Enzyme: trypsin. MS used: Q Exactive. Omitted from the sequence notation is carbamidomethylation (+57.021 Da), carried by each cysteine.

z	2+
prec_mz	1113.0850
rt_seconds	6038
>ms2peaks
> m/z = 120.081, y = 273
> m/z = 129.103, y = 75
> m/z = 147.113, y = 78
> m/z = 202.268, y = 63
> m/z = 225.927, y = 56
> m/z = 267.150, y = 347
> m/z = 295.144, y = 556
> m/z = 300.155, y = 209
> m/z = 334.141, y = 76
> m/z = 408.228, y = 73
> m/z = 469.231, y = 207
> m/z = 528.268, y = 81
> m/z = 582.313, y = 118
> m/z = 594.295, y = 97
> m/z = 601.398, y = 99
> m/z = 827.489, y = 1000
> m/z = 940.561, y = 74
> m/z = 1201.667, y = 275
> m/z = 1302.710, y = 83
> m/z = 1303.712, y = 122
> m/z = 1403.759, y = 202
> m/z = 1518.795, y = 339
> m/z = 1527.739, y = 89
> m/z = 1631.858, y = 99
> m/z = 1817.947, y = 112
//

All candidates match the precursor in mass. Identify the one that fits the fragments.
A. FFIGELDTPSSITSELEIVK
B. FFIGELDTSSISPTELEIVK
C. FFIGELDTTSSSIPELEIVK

Option C. Ion types: b and y; matched: 10 for A, 10 for B and 13 for C.

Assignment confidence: almost certain, 99%
Peak annotations:
m/z 120.081: imm(F)
m/z 129.103: y1-H2O
m/z 147.113: y1
m/z 267.150: a2
m/z 295.144: b2
m/z 300.155: int. IGE
m/z 408.228: b3
m/z 469.231: int. PELE
m/z 582.313: int. PELEI
m/z 594.295: b5
m/z 601.398: y5
m/z 827.489: y7
m/z 940.561: y8
m/z 1201.667: y11
m/z 1302.710: y12
m/z 1303.712: y12+i
m/z 1403.759: y13
m/z 1518.795: y14
m/z 1631.858: y15
m/z 1817.947: y17